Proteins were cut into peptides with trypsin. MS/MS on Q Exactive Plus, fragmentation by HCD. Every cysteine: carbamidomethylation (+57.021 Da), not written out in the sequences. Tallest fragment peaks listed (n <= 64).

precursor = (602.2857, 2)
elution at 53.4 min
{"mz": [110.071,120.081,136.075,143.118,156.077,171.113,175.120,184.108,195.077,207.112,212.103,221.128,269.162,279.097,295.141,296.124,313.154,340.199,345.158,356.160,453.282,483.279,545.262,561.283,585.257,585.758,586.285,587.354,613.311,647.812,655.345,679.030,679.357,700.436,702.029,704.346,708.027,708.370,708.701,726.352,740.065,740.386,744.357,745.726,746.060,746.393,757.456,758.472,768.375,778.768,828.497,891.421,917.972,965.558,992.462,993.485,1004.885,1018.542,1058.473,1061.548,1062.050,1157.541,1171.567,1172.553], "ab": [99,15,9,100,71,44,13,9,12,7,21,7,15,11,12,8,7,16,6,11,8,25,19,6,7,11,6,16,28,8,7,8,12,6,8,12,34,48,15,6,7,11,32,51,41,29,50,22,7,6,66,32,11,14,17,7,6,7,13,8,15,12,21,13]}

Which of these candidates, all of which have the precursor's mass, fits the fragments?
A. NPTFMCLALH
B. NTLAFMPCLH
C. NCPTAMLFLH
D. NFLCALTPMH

The answer is A, NPTFMCLALH.

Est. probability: 99%
Peak annotations:
156.077: y1
269.162: y2
340.199: y3
453.282: y4
613.311: y5
744.357: y6
891.421: y7
992.462: y8
545.262: y9++
212.103: b2
313.154: b3
195.077: b2-NH3
295.141: b3-H2O
296.124: b3-NH3
184.108: a2
345.158: internal CLA
110.071: H immonium
120.081: F immonium